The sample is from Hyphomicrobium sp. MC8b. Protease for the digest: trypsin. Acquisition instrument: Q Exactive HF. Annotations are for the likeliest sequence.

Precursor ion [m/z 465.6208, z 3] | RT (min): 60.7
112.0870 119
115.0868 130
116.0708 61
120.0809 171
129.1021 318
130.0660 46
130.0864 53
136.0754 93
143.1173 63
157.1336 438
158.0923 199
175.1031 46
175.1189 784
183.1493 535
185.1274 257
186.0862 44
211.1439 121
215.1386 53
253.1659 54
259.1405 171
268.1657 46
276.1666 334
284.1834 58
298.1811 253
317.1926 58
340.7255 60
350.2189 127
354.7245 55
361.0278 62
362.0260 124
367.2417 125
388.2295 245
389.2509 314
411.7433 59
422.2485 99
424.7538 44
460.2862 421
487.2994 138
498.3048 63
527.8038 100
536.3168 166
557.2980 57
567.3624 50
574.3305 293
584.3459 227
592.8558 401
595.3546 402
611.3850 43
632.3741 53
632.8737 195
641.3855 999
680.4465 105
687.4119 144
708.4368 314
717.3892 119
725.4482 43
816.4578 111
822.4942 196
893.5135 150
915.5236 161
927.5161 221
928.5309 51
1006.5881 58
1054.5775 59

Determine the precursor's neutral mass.
Using (m/z − 1.00728) × 3, the mass is 1393.841 Da.

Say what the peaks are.
y1 +R 175.12
y2 +T 276.17
y3 +L 389.25
y4 +A 460.29
y5 +N 574.33
y6 +L 687.41
y7 +E 816.46
y8 +V 915.52
y9++ +R 536.32
y10++ +I 592.86
y11++ +P 641.39
b2 +LP 211.14
b6 708.44
b6++ 354.72
y1-NH3 158.09
y2-NH3 259.14
y5-NH3 557.30
y9-NH3++ 527.80
y10-NH3++ 584.35
y11-H2O++ 632.37
y11-NH3++ 632.87
a2 183.15
a6 680.45
internal AL-CO 157.13
internal AL 185.13
internal NA 186.09
internal LT 215.14
internal IRVE 498.30
internal PIRVE 595.35
imm(R-NH3) 112.09

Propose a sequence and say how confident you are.
LPIRVELNALTR, 99%

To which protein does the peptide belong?
ATP-dependent protease ATPase subunit HslU (hslU, A0A1I7NSZ4, Hyphomicrobium facile), residues 317 to 328 (not unique: other genes encoding it, 1).

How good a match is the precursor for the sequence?
Calculated m/z: 465.6208; error: 0.0 ppm.

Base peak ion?
Peak at m/z 641.3855, assigned y11++: the last 11 residues (PIRVELNALTR), charge 2+.